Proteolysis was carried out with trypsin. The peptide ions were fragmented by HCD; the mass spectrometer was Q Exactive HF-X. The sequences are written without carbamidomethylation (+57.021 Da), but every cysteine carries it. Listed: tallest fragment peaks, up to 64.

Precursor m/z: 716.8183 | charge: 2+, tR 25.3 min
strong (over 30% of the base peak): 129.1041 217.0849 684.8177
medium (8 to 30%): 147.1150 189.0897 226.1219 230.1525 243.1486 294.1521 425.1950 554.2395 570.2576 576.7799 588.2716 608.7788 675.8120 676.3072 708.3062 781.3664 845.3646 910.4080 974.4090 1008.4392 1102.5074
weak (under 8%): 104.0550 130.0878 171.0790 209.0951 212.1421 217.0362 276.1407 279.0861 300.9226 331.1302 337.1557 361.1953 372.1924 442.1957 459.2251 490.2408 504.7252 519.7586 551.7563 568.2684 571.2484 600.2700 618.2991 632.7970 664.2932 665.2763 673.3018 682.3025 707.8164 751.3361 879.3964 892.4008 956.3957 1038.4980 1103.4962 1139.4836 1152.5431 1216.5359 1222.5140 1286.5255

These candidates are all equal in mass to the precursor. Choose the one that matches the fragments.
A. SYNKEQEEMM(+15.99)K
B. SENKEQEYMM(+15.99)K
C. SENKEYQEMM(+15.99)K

Candidate C.

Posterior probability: 99%
Fragment ions:
M immonium 104.0550
y1-H2O+ 129.1041
y1-NH3+ 130.0878
y1+ 147.1150
a2+ 189.0897
b2+ 217.0849
y2-CH4SO+ 230.1525
internal NK 243.1486
y2-H2O+ 276.1407
internal MM(+15.99) 279.0861
y2+ 294.1521
b3+ 331.1302
y3-CH4SO+ 361.1953
internal ENK 372.1924
y3+ 425.1950
b4-NH3+ 442.1957
b4+ 459.2251
y4-CH4SO+ 490.2408
b8++ 504.7252
y8-CH4SO++ 519.7586
y8++ 551.7563
y4+ 554.2395
b5-H2O+ 570.2576
b5-NH3+ 571.2484
y9-CH4SO++ 576.7799
b5+ 588.2716
y9-NH3++ 600.2700
y9++ 608.7788
y5-CH4SO+ 618.2991
y10-H2O++ 664.2932
y5-NH3+ 665.2763
y10++ 673.3018
y5+ 682.3025
precursor-CH4SO++ 684.8177
precursor-H2O++ 707.8164
precursor-NH3++ 708.3062
b6+ 751.3361
y6-CH4SO+ 781.3664
y6+ 845.3646
b7+ 879.3964
y7-CH4SO+ 910.4080
y7-H2O+ 956.3957
y7+ 974.4090
b8+ 1008.4392
y8+ 1102.5074
b9+ 1139.4836
b10-CH4SO+ 1222.5140
b10+ 1286.5255